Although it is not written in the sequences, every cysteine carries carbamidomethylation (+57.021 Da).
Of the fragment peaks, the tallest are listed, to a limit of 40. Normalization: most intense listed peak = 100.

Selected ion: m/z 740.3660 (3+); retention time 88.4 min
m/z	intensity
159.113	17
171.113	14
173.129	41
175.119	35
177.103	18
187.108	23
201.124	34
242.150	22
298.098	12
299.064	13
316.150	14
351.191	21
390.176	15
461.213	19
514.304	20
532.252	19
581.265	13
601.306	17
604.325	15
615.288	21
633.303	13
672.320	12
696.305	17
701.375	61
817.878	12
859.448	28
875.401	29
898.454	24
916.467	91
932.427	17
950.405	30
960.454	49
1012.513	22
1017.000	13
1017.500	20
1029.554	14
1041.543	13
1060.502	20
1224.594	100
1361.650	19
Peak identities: 159.11 is a2; 175.12 is y1; 187.11 is b2; 514.30 is y4; 672.32 is y11-H2O²⁺; 875.40 is y14²⁺; 960.45 is y16²⁺; 1012.51 is y8; 1017.00 is y17²⁺; 1017.50 is y17²⁺ iso1; 1224.59 is y10; 1361.65 is y11
Candidates, best first:
#1 VSLGIDICHPDTFSYPIER, 99%
PTMs: only the fixed ones; Formula: C99H151N25O31S; Calculated monoisotopic mass: 2218.0729 Da; Precursor mass error: +1.5 ppm; Share of listed intensity explained: 36%; Cleavages seen: 8 of 18; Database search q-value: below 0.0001; Protein match: Actin-like protein 8 (ACTL8, Q9H568); Residues: 51-69; Precursor neutral mass: 2218.076 Da

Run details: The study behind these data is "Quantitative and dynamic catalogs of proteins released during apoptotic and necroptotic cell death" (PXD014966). Source organism: Homo sapiens. Urea denaturation and sonication, DTT reduction, iodoacetamide alkylation, LysC/trypsin overnight digestion, C18 StageTip cleanup; label-free LC-MS/MS on Orbitrap instruments. Sample conditions: time: 7 h; method: label-free. Proteolysis: trypsin. The experiment used HCD for fragmentation.